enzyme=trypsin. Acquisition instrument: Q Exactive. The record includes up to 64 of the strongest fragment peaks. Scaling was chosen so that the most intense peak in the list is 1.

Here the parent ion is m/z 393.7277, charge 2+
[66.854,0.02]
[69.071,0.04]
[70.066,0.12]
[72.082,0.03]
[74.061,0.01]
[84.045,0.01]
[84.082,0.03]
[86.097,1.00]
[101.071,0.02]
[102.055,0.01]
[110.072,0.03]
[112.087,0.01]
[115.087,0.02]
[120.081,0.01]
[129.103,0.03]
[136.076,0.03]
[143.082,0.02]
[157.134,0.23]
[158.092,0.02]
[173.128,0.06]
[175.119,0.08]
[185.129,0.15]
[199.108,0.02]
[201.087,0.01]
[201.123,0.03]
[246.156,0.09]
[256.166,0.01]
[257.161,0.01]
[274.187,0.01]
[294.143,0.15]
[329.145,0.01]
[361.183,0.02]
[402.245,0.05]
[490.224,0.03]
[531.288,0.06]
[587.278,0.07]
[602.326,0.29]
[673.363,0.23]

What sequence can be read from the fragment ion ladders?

Taking the precursor at m/z 393.7277 with its charge of 2+, we get a neutral mass of 785.441 Da.

y-ion series, C-terminus onward, starting at 19.018 (water plus a proton):
y1 175.119: +156.101 = R
y2 274.187: +99.068 = V
y3 402.245: +128.058 = Q
y4 531.288: +129.043 = E
y5 602.326: +71.038 = A
y6 673.363: +71.037 = A
Final y -> MH+: 113.09 = L/I

The b series is read from the N-terminus and starts from a proton (1.007):
b2 185.129: +184.122 = possibly A + L/I
b3 256.166: +71.037 = A

The peptide that matches is IAAEQVR, with a calculated mass of 785.440 Da. These steps cannot tell L from I.

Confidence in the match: firm
Fragment annotation: 175.119 -> y1, 274.187 -> y2, 402.245 -> y3, 531.288 -> y4, 602.326 -> y5, 673.363 -> y6, 185.129 -> b2, 256.166 -> b3, 158.092 -> y1-NH3, 257.161 -> y2-NH3, 157.134 -> a2, 115.087 -> int. AA-CO, 143.082 -> int. AA, 201.087 -> int. AE, 329.145 -> int. AEQ, 72.082 -> immonium V, 84.045 -> immonium E-H2O, 86.097 -> immonium L/I, 101.071 -> immonium Q, 102.055 -> immonium E, 112.087 -> immonium R-NH3